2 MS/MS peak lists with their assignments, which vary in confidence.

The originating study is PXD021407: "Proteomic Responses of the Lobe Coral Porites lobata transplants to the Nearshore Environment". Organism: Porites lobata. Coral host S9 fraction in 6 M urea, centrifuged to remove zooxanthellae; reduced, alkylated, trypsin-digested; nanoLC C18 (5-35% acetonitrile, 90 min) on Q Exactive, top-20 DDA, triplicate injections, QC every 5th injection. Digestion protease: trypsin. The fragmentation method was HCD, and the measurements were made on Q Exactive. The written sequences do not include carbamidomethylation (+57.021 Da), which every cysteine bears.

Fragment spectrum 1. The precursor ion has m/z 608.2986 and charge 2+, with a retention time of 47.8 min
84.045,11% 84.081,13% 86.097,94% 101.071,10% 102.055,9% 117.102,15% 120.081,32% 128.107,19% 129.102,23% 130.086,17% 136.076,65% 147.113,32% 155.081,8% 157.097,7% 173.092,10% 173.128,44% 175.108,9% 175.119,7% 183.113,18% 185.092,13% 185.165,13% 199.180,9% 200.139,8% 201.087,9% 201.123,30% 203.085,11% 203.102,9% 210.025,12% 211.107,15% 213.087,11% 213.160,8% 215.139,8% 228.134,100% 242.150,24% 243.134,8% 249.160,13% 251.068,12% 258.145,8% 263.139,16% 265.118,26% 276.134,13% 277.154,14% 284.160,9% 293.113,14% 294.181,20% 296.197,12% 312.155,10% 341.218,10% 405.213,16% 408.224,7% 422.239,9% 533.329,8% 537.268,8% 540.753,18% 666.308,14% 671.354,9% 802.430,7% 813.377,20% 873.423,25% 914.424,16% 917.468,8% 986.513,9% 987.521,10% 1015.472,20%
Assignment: VTTTFEENFK (prob. 0.75)
Labelled peaks: 147.11 = y1+; 294.18 = y2+; 408.22 = y3+; 537.27 = y4+; 666.31 = y5+; 813.38 = y6+; 914.42 = y7+; 1015.47 = y8+; 201.12 = b2+; 129.10 = y1-H2O+; 130.09 = y1-NH3+; 277.15 = y2-NH3+; 183.11 = b2-H2O+; 284.16 = b3-H2O+; 173.13 = a2+; 84.05 = E-H2O immonium; 84.08 = K-NH3 immonium; 102.06 = E immonium; 120.08 = F immonium

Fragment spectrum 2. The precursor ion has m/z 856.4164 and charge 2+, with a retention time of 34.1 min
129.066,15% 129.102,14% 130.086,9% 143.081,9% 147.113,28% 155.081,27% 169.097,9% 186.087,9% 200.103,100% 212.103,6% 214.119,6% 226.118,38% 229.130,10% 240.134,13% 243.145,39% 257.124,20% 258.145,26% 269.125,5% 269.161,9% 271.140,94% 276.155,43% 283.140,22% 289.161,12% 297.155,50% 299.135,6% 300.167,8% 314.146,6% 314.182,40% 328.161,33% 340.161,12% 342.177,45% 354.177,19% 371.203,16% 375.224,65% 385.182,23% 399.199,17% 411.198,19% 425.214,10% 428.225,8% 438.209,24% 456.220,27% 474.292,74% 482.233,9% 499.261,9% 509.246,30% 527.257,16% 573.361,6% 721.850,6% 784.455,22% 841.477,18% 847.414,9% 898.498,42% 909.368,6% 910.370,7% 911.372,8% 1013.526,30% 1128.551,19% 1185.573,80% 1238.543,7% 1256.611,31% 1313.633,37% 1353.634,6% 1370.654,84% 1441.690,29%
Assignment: AAAGAGGENDGGPNVVVEK (prob. 0.40); or AAAAGGGENDGGPNVVVEK (prob. 0.35)
The peaks leave doubt about the order of one residue pair.
Labelled peaks (first sequence): 147.11 = y1+; 276.16 = y2+; 375.22 = y3+; 474.29 = y4+; 573.36 = y5+; 784.46 = y7+; 841.48 = y8+; 898.50 = y9+; 1013.53 = y10+; 1256.61 = y12+; 1313.63 = y13+; 1370.65 = y14+; 1441.69 = y15+; 143.08 = b2+; 214.12 = b3+; 271.14 = b4+; 342.18 = b5+; 399.20 = b6+; 456.22 = b7+; 1238.54 = b15+; 129.10 = y1-H2O+; 130.09 = y1-NH3+; 258.15 = y2-H2O+; 1353.63 = y14-NH3+; 438.21 = b7-H2O+; 910.37 = b12-H2O+; 243.15 = a4+; 314.18 = a5+; 371.20 = a6+; 428.23 = a7+; 847.41 = p-H2O++; 129.07 = internal AG; 155.08 = internal GP; 186.09 = internal GAG; 200.10 = internal AAG; 212.10 = internal PN; 257.12 = internal AGAG; 269.13 = internal GPN; 911.37 = b12-H2O+ isotope